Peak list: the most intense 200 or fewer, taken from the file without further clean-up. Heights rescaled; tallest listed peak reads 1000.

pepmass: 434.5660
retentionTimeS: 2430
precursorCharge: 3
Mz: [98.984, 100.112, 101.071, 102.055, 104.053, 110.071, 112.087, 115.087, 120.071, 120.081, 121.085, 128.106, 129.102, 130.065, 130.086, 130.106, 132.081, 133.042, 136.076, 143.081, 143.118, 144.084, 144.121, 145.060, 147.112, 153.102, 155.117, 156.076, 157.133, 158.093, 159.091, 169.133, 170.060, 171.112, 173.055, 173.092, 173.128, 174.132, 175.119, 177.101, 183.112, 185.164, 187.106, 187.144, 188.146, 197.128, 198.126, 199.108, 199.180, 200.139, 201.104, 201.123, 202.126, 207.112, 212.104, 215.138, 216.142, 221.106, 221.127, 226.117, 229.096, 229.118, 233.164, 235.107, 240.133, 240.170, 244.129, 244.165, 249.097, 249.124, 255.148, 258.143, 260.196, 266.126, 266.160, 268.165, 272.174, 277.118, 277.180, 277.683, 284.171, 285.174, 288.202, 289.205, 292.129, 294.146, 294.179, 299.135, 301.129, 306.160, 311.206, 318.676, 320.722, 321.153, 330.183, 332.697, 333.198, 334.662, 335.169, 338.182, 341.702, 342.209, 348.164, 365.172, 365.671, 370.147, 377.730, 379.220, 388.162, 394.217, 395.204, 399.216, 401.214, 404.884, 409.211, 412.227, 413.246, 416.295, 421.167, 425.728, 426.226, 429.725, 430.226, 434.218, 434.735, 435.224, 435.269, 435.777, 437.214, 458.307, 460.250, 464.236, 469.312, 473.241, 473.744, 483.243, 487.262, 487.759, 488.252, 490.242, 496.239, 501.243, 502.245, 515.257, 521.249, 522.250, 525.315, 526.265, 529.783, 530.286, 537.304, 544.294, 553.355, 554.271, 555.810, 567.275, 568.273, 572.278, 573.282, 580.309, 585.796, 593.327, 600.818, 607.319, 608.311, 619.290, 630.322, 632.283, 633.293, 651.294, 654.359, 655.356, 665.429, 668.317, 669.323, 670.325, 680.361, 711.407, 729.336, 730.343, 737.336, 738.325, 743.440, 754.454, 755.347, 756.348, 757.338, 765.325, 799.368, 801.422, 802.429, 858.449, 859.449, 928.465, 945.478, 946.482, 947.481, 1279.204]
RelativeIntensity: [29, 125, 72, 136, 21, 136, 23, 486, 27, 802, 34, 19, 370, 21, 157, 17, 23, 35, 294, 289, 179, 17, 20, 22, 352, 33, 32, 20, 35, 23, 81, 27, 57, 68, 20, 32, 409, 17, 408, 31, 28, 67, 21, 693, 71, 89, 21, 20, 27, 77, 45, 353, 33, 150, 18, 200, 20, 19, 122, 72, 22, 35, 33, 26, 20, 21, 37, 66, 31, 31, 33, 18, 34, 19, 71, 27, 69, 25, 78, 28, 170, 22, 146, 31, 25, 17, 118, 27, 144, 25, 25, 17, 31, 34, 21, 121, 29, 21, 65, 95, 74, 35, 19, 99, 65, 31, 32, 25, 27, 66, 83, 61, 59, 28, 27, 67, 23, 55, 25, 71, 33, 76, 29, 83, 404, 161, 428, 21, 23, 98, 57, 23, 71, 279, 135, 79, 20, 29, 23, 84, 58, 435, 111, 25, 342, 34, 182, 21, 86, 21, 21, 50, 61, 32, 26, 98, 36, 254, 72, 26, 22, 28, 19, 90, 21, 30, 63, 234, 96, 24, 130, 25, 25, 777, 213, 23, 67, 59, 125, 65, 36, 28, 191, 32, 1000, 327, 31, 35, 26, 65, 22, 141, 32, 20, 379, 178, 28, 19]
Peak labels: 101.071 = imm Q, 102.055 = imm E, 110.071 = imm H, 115.087 = a2, 120.081 = imm F, 121.085 = imm F+i, 129.102 = y1-H2O, 130.086 = y1-NH3, 130.106 = y1-H2O+i, 143.081 = b2, 144.084 = b2+i, 147.112 = y1, 226.117 = b3-H2O, 240.133 = internal LSG-H2O, 244.129 = b3, 258.143 = internal LSG, 266.160 = y2-H2O, 284.171 = y2, 285.174 = y2+i, 292.129 = internal SGF, 318.676 = y5-H2O^2, 394.217 = y3-H2O, 395.204 = y3-NH3, 401.214 = y6^2, 412.227 = y3, 421.167 = internal SGFE, 429.725 = y7^2, 430.226 = y7^2+i, 464.236 = y8-H2O^2, 473.241 = y8^2, 473.744 = y8^2+i, 525.315 = y4, 529.783 = y9^2, 530.286 = y9^2+i, 580.309 = y10^2, 607.319 = y11-NH3^2, 630.322 = b7-H2O, 654.359 = y5, 801.422 = y6, 802.429 = y6+i, 858.449 = y7, 859.449 = y7+i, 945.478 = y8, 946.482 = y8+i, 947.481 = y8+2i
Call: AATLSGFEIQHK
Confidence: 99%
Lower-ranked matches: none in contention
Formula: C58H92N16O18
Monoisotopic mass: 1300.6776 Da
Error: -1.1 ppm
Explained intensity: 30%
Cleavages seen: 10 of 11
From protein: Isopropylmalate dehydrogenase-like domain-containing protein (100115918, A0A7M7G1W7)
Neutral mass: 1300.676 Da

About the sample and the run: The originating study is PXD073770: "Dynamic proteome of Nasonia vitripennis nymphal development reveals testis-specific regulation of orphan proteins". Derived from Nasonia vitripennis. Enzyme: trypsin. These spectra were measured on Q Exactive HF.